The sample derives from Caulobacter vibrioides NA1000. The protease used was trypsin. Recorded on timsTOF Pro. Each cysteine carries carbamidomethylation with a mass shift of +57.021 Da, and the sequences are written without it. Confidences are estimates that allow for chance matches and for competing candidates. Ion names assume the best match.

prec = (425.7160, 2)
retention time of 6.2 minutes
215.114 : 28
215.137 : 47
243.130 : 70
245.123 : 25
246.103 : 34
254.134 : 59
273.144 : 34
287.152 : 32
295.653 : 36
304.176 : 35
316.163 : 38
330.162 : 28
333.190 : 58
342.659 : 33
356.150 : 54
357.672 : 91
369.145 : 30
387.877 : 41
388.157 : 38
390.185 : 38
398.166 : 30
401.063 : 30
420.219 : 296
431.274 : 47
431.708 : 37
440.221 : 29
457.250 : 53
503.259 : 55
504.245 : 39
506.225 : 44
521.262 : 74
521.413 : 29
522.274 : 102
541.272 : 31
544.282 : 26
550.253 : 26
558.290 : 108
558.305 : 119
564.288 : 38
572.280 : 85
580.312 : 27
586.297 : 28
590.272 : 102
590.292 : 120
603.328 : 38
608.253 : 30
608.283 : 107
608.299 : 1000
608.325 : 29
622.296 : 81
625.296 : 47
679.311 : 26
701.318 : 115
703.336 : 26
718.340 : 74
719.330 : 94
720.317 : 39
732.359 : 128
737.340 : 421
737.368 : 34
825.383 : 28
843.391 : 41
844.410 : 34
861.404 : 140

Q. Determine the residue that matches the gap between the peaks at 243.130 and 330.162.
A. The spacing comes out at 87.032. That corresponds to serine (S), residue mass 87.032.

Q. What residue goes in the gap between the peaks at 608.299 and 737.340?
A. The difference is 129.041, which corresponds to glutamate (E), residue mass 129.043.

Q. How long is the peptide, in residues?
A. 8 residues.

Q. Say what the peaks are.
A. 333.190 = y3; 420.219 = y4; 521.262 = y5; 608.299 = y6; 737.340 = y7; 243.130 = b2; 330.162 = b3; 215.114 = y2-NH3; 316.163 = y3-NH3; 503.259 = y5-H2O; 504.245 = y5-NH3; 590.292 = y6-H2O; 295.653 = y6-H2O²⁺; 719.330 = y7-H2O; 720.317 = y7-NH3; 215.137 = a2

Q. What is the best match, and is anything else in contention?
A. LESTSTGR
Confidence in the match: confident, 99%
Other contenders: -

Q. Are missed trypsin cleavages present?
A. There are none.